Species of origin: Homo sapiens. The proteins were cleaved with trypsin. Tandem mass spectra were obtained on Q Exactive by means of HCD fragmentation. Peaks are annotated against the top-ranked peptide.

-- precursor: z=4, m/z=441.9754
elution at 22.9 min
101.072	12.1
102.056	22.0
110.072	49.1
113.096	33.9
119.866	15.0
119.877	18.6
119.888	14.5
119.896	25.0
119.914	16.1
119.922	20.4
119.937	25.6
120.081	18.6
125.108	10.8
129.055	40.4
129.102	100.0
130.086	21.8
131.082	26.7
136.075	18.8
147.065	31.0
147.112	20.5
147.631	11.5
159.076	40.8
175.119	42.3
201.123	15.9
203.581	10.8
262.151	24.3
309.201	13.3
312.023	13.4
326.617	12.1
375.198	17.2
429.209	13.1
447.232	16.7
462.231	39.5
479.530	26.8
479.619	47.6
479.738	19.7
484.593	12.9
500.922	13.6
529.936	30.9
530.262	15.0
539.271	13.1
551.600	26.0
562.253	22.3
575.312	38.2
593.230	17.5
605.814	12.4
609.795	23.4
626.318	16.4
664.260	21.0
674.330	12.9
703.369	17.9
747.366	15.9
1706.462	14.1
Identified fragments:
m/z 175.12: y1 +R
m/z 375.20: y3 +AE
m/z 462.23: y4 +S
m/z 575.31: y5 +L
m/z 703.37: y6 +Q
m/z 609.80: y10^2
m/z 747.37: y12^2 +M[Oxidation]K
m/z 201.12: b2 +IS
m/z 530.26: b5-17
m/z 101.07: immonium Q
m/z 102.06: immonium E
Candidate peptides:
1. ISAM[Oxidation]KEEKEQLSAER	99%
Modifications: oxidation on M4
Elemental formula: C72H125N21O28S
Monoisotopic mass: 1763.8724 Da
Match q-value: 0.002
Protein's organism: Homo sapiens
Residues whose order the peaks leave open: I1-S2, M4-K5, E6-E9, A13-E14